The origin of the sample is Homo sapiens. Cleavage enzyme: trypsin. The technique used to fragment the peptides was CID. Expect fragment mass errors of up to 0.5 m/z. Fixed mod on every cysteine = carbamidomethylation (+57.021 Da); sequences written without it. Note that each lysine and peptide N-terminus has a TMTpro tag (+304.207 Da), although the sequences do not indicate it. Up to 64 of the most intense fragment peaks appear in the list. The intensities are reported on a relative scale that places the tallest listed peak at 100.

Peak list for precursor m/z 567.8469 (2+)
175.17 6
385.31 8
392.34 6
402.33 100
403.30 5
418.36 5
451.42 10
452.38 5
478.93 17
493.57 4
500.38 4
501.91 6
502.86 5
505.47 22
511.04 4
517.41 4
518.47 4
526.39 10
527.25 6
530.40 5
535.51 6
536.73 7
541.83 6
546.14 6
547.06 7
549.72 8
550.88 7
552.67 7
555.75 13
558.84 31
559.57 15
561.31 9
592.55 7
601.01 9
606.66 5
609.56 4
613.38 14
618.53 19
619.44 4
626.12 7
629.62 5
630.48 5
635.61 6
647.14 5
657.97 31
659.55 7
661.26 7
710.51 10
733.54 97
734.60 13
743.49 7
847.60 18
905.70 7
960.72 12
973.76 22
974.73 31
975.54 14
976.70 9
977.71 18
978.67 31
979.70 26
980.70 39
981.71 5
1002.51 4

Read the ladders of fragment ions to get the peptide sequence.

Precursor (2+) at m/z 567.8469: neutral mass 1133.679 Da.

y fragments, read from the C-terminus, starting with one water and one proton (19.018):
y1 175.17: +156.15 = R
y3 402.33: +227.16 = a gap consistent with A + R, or L/I + N, or Q + V
y4 517.41: +115.08 = D
y6 743.49: +226.08 = a gap consistent with E + P, or L/I + L/I
Gap between the last y ion and the whole peptide (MH+): 391.20 = S with the terminal +304.21

From the N-terminus, the b series, with one proton (1.007) as its origin:
b1 392.34: +391.33 = S with the terminal +304.21
b2 505.47: +113.13 = L/I
b3 618.53: +113.06 = L/I
b4 733.54: +115.01 = D
b5 847.60: +114.06 = N
b6 960.72: +113.12 = L/I
Final b -> MH+ less water: 155.96 = R

The sequence assigned to this spectrum is SLLDNLR, and its computed mass is 1133.673 Da. The steps do not tell L from I, so the letters chosen there are not shown by the ladders.

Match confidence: secure
Fragment annotation: 175.17 (y1); 385.31 (y3-NH3); 392.34 (b1); 402.33 (y3); 403.30 (y3 iso1); 500.38 (y4-NH3); 505.47 (b2); 517.41 (y4); 558.84 (precursor-H2O^2); 613.38 (y5-NH3); 618.53 (b3); 619.44 (b3 iso1); 733.54 (b4); 734.60 (b4 iso1); 743.49 (y6); 847.60 (b5); 960.72 (b6)